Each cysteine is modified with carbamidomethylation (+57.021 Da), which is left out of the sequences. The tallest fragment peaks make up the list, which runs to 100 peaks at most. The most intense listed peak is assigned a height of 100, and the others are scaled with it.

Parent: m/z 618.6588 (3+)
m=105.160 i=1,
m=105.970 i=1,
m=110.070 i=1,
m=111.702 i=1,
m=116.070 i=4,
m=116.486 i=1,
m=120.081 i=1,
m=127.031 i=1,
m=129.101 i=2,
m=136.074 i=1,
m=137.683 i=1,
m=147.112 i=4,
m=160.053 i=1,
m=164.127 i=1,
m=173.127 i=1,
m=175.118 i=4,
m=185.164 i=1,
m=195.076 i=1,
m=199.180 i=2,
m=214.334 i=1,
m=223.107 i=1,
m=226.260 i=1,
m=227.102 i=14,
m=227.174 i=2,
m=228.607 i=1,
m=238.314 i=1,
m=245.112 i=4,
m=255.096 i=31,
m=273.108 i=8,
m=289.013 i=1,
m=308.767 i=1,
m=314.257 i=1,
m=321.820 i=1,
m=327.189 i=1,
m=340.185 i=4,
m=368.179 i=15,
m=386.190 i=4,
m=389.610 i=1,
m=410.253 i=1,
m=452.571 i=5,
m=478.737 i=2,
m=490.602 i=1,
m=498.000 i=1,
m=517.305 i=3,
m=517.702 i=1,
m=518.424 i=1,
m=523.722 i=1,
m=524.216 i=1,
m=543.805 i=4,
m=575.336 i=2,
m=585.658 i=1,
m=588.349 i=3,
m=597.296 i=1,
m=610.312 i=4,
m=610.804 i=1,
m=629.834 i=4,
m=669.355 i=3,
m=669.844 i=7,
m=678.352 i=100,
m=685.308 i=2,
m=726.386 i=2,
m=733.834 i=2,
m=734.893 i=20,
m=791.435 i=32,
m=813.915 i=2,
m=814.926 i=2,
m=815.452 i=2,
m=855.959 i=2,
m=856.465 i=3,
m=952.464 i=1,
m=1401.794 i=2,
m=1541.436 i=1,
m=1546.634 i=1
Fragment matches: a(1) at 116.07, y(1) at 175.12, int(LL-CO) at 199.18, int(LL) at 227.17, a(2) at 245.11, b(2)-H2O at 255.10, b(2) at 273.11, b(3)-H2O at 368.18, b(3) at 386.19, y(4) at 517.31, y(9) 2+ at 543.81, y(5) at 588.35, y(11) 2+ at 629.83, y(12)-H2O 2+ at 669.36, y(12)-NH3 2+ at 669.84, y(12) 2+ at 678.35, y(13)-NH3 2+ at 726.39, y(13) 2+ at 734.89, y(14) 2+ at 791.44, y(15) 2+ at 855.96, y(15) 2+ M+1 at 856.47
Match: [Acetyl]-TELLPGDRDNLAIQTR
Match probability: 0.99
Elemental formula: C78H132N24O28
Precursor mass error: -5.2 ppm
From protein: Insulin-like growth factor-binding protein 7 (IGFBP7, Q16270)
Residues: 206-221
Taxon: Homo sapiens
Order taken from the database: G6-D7, R8-L11, I13-T15

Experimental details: The origin of the sample is Homo sapiens. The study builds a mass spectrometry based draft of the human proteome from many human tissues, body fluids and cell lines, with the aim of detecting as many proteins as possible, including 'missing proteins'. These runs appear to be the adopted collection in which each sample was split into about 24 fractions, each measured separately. Digested with trypsin. Tandem mass spectra were obtained by HCD.